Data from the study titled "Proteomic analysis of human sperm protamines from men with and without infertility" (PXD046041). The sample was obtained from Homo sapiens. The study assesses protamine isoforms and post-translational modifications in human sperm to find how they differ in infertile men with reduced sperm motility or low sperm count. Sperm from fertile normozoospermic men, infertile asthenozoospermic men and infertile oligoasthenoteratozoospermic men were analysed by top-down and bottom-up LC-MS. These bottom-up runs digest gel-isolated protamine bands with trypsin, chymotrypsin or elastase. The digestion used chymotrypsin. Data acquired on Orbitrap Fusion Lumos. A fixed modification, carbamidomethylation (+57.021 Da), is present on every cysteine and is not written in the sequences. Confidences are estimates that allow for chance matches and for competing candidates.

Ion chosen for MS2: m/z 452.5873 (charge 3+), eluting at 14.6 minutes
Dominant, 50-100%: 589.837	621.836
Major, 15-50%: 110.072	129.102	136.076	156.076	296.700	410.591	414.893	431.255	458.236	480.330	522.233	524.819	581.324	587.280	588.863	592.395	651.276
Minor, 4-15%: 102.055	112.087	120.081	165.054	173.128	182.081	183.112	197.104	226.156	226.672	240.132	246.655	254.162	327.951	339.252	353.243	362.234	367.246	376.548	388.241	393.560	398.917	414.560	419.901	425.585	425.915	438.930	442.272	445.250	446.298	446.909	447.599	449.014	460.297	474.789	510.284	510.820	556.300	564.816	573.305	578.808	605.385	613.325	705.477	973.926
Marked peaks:
- imm(E), 102.055
- imm(R-NH3), 112.087
- a3, 339.252
- b6^2, 353.243
- b3, 367.246
- y10^3, 414.893
- prec-CH4SO^3, 431.255
- prec-NH3^3, 446.909
- y4-CH4SO, 458.236
- b4, 480.330
- y4, 522.233
- y9^2, 573.305
- y5-CH4SO, 587.280
- y10-CH4SO^2, 589.837
- y10-NH3^2, 613.325
- y10^2, 621.836
- y5, 651.276
- b6, 705.477
Candidate peptides: {"LPRLPKEARM[Oxidation]E": "high, 99%"}
Chemical formula: C58H102N18O17S
Precursor mass error: +0.7 ppm
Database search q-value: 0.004
Source protein: Sperm microtubule inner protein 6 (SPMIP6, Q8NCR6)
Protein positions: 127-137
Precursor neutral mass: 1354.740 Da
Order not fixed by the main ion series: P5-K6, A8-E11